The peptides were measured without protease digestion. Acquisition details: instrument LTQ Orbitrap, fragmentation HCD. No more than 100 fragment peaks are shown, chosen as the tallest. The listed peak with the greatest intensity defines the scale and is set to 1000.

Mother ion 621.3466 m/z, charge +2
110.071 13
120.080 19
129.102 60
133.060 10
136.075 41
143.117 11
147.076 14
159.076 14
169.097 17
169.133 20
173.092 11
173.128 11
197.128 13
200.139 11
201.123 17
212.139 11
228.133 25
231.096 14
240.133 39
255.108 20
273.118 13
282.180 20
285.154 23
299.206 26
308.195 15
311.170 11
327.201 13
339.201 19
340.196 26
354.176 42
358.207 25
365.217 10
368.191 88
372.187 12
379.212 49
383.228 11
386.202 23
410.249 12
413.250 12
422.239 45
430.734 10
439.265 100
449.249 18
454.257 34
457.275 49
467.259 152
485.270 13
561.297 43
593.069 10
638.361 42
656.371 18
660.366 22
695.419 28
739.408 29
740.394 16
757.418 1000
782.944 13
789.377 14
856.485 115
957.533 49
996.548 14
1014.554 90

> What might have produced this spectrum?
GGIGTVPVGRVET
ID confidence: 0.99
Next best: none found

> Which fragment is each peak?
159.076 (int. GT) | 169.133 (int. VP-CO) | 173.128 (int. TV-CO) | 197.128 (int. VP) | 200.139 (a3) | 201.123 (int. TV) | 228.133 (b3) | 231.096 (y2-H2O) | 285.154 (b4) | 358.207 (a5) | 368.191 (b5-H2O) | 379.212 (y7++) | 386.202 (b5) | 410.249 (int. PVGR) | 457.275 (a6) | 467.259 (b6-H2O) | 485.270 (b6) | 561.297 (y5) | 638.361 (int. PVGRVE) | 660.366 (y6) | 739.408 (y7-H2O) | 740.394 (y7-NH3) | 757.418 (y7) | 856.485 (y8) | 957.533 (y9) | 996.548 (y10-H2O) | 1014.554 (y10)

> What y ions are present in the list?
y5, y6, y7, y8, y9 and y10.

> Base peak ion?
m/z 757.418 is labelled y7, which refers to the last 7 residues (PVGRVET), charge 1+.